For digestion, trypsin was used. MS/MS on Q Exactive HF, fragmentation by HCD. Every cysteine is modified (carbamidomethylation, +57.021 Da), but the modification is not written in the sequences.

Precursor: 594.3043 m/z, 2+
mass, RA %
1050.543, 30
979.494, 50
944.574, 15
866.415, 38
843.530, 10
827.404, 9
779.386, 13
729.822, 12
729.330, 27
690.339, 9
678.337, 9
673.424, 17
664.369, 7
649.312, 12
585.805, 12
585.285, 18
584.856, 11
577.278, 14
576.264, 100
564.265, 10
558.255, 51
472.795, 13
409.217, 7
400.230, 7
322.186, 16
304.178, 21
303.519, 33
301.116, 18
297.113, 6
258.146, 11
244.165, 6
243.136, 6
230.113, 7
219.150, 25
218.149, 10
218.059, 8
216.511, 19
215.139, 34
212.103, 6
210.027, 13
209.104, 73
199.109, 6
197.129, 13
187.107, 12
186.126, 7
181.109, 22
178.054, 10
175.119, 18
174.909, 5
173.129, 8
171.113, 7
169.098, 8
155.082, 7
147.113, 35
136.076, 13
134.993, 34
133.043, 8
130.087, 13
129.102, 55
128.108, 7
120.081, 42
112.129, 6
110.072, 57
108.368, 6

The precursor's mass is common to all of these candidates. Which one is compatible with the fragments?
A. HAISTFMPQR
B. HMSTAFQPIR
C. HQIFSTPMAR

Answer: A
Per candidate, the matched b and y ions number 10 for A, 2 for B and 2 for C.

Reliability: 99%
Fragment ions:
175.119,y1
400.230,y3
678.337,y5
779.386,y6
866.415,y7
979.494,y8
1050.543,y9
209.104,b2
322.186,b3
409.217,b4
304.178,b3-H2O
181.109,a2
110.072,imm H
120.081,imm F